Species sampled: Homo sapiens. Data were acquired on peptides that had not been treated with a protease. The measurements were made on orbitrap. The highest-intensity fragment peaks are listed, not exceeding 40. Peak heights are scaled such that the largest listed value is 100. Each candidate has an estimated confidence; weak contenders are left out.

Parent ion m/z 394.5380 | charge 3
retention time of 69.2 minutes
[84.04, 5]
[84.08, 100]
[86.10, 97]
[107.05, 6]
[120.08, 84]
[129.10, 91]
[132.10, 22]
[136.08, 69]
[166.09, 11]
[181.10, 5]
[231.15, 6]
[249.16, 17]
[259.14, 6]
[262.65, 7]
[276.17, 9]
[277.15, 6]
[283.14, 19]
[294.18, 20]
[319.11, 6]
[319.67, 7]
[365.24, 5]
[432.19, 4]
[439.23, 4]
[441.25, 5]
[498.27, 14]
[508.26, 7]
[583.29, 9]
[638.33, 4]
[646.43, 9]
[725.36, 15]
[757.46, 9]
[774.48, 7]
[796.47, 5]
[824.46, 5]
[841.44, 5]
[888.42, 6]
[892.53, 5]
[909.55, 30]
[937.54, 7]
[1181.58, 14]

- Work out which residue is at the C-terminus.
  That is phenylalanine (F).

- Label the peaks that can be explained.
  84.08: K-NH3 immonium, 120.08: F immonium, 136.08: Y immonium, 166.09: y1, 259.14: b2-NH3, 276.17: b2, 277.15: y2-NH3, 283.14: b5-H2O^2, 294.18: y2, 319.67: y6-H2O^2, 439.23: b3, 441.25: y3, 498.27: y4, 508.26: b4-H2O, 583.29: b5, 638.33: y6-H2O, 725.36: y7-H2O, 888.42: b8

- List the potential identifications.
  KFYSGTGFKF, probability 0.99

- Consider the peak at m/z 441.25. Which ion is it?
  mz=441.25; ion=y3; description=the last 3 residues (FKF), charge 1+

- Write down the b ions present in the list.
  b2, b3, b5 and b8.

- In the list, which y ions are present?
  y1, y2, y3 and y4.

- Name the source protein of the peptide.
  V-type proton ATPase 116 kDa subunit a 1 (ATP6V0A1, Q93050), residues 813 to 822.